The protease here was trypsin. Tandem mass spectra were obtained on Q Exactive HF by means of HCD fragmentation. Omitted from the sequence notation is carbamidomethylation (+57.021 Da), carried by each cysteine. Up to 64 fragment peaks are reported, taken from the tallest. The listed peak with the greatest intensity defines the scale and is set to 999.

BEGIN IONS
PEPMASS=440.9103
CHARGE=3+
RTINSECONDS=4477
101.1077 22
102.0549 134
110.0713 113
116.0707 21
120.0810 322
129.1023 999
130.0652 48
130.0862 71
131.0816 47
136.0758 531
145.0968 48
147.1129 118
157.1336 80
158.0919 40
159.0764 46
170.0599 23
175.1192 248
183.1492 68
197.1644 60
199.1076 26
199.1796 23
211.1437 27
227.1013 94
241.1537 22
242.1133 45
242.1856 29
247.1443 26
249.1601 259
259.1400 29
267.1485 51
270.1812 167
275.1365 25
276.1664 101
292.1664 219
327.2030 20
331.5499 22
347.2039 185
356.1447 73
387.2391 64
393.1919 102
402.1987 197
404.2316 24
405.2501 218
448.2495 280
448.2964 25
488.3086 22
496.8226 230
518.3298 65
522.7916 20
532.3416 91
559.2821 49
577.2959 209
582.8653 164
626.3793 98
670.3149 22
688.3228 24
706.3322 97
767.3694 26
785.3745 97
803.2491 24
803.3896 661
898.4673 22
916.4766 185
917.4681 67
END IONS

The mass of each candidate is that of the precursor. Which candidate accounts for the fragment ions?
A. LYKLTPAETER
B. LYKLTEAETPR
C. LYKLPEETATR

Selected: C, LYKLPEETATR. Tally of matched b and y ions: 7 for A, 7 for B and 12 for C.

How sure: 0.99
Peak labels: [(803.39, "y_7+"), (136.08, "immonium Y"), (448.25, "y_4+"), (249.16, "a_2+"), (175.12, "y_1+"), (292.17, "int YK"), (405.25, "b_3+"), (577.30, "y_5+"), (402.20, "y_7++"), (347.20, "y_3+"), (916.48, "y_8+"), (102.05, "immonium E"), (393.19, "y_7-H2O++"), (276.17, "y_2+"), (706.33, "y_6+"), (785.37, "y_7-H2O+"), (227.10, "int PE"), (356.14, "int PEE"), (183.15, "int LP-CO"), (518.33, "b_4+"), (387.24, "b_3-H2O+"), (559.28, "y_5-H2O+"), (158.09, "y_1-NH3+"), (242.19, "int KL"), (259.14, "b_2-H2O+"), (211.14, "int LP"), (199.11, "int PE-CO"), (688.32, "y_6-H2O+"), (101.11, "immonium K"), (898.47, "y_8-H2O+"), (522.79, "y_9++")]